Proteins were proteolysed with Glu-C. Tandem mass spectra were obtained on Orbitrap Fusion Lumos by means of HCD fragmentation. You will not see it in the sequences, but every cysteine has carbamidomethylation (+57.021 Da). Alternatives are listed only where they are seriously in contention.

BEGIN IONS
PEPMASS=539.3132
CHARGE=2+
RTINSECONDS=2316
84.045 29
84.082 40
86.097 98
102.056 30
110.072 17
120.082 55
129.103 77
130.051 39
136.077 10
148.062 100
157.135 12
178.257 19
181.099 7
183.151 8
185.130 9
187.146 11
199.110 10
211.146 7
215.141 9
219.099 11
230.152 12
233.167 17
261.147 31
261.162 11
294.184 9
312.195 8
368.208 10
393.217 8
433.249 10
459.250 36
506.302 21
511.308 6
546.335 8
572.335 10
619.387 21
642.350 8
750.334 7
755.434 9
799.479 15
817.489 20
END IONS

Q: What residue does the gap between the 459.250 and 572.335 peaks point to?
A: Taking the difference yields 113.085, in agreement with leucine or isoleucine (L/I), residue mass 113.084.

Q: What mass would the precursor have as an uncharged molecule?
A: 1076.612 Da. Working: subtract the proton mass 1.00728 from the m/z, then multiply by 2.

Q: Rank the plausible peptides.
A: TKYILPTLE
Probability correct: 99%

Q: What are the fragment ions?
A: immonium E-H2O 84.045 | immonium K-NH3 84.082 | immonium L/I 86.097 | immonium E 102.056 | y1-H2O 130.051 | immonium Y 136.077 | y1 148.062 | int PT-H2O 181.099 | int LP-CO 183.151 | int TL-CO 187.146 | int PT 199.110 | int LP 211.146 | int TL 215.141 | b2 230.152 | y2 261.147 | int LPT-H2O 294.184 | int LPT 312.195 | b3 393.217 | y4 459.250 | b4 506.302 | y5 572.335 | b5 619.387 | b7-H2O 799.479 | b7 817.489

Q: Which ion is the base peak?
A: The annotation at m/z 148.062 is y1, which stands for the last residue (E), charge 1+.